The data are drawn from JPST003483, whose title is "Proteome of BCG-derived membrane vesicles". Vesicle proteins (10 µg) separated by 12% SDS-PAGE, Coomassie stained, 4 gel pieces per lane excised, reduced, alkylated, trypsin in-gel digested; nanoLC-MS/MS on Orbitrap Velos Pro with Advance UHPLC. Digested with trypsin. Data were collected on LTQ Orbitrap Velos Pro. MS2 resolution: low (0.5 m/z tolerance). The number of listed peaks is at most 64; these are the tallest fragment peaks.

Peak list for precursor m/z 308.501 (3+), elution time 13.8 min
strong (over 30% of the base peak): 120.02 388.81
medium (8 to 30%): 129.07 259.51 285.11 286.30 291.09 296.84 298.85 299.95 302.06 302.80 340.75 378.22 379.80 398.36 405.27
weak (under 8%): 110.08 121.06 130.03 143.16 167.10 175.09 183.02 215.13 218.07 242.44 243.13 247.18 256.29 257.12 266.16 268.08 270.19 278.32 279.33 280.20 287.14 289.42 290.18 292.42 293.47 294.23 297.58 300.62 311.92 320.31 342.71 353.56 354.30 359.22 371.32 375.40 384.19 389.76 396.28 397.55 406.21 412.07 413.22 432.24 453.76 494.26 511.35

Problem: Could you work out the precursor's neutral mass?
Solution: Using (m/z − 1.00728) × 3, the mass is 922.481 Da.

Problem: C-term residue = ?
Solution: K, lysine.

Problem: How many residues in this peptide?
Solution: Its length is 7 residues.

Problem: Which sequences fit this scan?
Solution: FHQVH[+57.0215]AK, good, 90%

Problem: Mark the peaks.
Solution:
mz,ion
110.08,immonium H
120.02,immonium F
129.07,y1-H2O
218.07,y2
285.11,b2
302.80,precursor-H2O^3
388.81,y6^2
511.35,y4

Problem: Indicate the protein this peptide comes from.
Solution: Non-homologous end joining protein Ku (mku, P9WKD9), residues 31 to 37.

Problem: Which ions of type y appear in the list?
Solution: y2, y4 and y6.

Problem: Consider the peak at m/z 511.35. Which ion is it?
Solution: The ion observed at m/z 511.35 is y4. It represents the last 4 residues (VHAK), charge 1+.

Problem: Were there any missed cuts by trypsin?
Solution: Missed sites: 0.